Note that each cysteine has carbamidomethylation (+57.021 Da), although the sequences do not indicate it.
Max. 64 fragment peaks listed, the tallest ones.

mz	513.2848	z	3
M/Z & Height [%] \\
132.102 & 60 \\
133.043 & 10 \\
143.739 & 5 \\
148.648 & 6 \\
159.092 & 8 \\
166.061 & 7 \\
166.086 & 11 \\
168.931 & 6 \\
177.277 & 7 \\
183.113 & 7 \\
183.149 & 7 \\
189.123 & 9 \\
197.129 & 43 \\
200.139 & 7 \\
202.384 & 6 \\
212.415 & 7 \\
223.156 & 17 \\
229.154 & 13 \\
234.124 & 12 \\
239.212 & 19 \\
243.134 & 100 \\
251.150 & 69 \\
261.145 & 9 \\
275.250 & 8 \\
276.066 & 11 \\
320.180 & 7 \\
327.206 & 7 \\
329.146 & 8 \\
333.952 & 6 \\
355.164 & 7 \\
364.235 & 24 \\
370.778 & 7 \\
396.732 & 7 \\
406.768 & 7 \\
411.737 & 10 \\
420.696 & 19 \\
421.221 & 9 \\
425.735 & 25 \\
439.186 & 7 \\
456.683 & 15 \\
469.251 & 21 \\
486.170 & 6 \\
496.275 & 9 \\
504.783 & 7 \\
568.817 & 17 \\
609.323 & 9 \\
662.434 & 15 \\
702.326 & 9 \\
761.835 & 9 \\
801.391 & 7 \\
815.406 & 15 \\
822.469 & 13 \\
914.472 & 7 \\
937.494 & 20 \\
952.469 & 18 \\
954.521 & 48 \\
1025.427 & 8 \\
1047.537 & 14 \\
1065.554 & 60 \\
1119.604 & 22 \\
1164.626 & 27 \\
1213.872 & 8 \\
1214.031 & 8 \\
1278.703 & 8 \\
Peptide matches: {"IHIKGLCDQVIEL": "confident"}
PTMs: only the fixed ones
Theoretical neutral mass: 1536.8334 Da
Share of listed intensity explained: 47%
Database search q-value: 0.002
Taxon: Caenorhabditis elegans
Precursor neutral mass: 1536.833 Da
Stretches of unproven order: I1-H2, K4-L6
Fragment ions:
* 132.10 = y1
* 261.15 = y2
* 251.15 = b2
* 364.24 = b3
* 662.43 = b6
* 822.47 = b7
* 411.74 = b7++
* 937.49 = b8
* 469.25 = b8++
* 1065.55 = b9
* 1164.63 = b10
* 243.13 = y2-H2O
* 1047.54 = b9-H2O
* 223.16 = a2
* 276.07 = internal CD
* 133.04 = C(cam) immonium

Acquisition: The sample is from Caenorhabditis elegans. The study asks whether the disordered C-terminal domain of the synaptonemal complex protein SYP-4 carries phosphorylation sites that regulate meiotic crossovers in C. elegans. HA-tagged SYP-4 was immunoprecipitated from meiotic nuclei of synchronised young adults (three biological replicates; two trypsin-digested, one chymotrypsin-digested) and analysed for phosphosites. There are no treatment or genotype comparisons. Conditions of this sample: strain: syp-4::ha(ie29); gfp::cosa-1(meIs8); genotype: HA-tagged SYP-4, GFP-tagged COSA-1; material: meiotic nuclei from germline; time: young adult (48 hours after L1); medium: peptone-enriched nematode growth medium with E. coli OP50; treatment: bait: anti-HA antibody (SYP-4::HA); extract: anti-HA immunoprecipitation, in-gel digestion. The sample was digested using chymotrypsin.